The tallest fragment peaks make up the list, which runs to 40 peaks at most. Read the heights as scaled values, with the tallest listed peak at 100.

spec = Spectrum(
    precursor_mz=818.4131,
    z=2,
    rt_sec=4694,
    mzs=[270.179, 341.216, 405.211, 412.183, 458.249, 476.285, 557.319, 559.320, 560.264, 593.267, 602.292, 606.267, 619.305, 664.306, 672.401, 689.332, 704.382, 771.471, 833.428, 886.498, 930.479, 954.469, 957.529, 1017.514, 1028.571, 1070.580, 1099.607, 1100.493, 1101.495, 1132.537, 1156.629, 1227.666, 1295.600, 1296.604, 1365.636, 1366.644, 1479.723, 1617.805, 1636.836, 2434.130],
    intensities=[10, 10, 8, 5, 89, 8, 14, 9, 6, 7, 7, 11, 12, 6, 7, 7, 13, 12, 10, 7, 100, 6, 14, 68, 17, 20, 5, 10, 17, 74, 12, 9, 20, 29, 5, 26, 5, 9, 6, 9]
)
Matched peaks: y3 +PWR at 458.249; y4 +V at 557.319; y5 +F at 704.382; y6 +E at 833.428; y7 +P at 930.479; y8 +S at 1017.514; y9 +D at 1132.537; y10 +Y at 1295.600; y11 +A at 1366.644; y12 +L at 1479.723; b3 +VGL at 270.179; b4 +A at 341.216; b6 +YD at 619.305; internal-GLAY at 405.211; y10 M+1 at 1296.604
Rank 1: VGLAYDSPEFVPWR
Confidence in the match: high, 99%
Modified residues: none | Chemical formula: C78H110N18O21 | Precursor mass error: +1.4 ppm | Backbone bonds with an ion: 10 of 13 | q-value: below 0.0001 | Neutral mass: 1634.812 Da | Residues whose order the peaks leave open: V1-G2, P12-R14

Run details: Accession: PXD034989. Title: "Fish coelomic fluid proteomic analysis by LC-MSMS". The enzyme used for digestion was trypsin. Instrument: timsTOF Pro.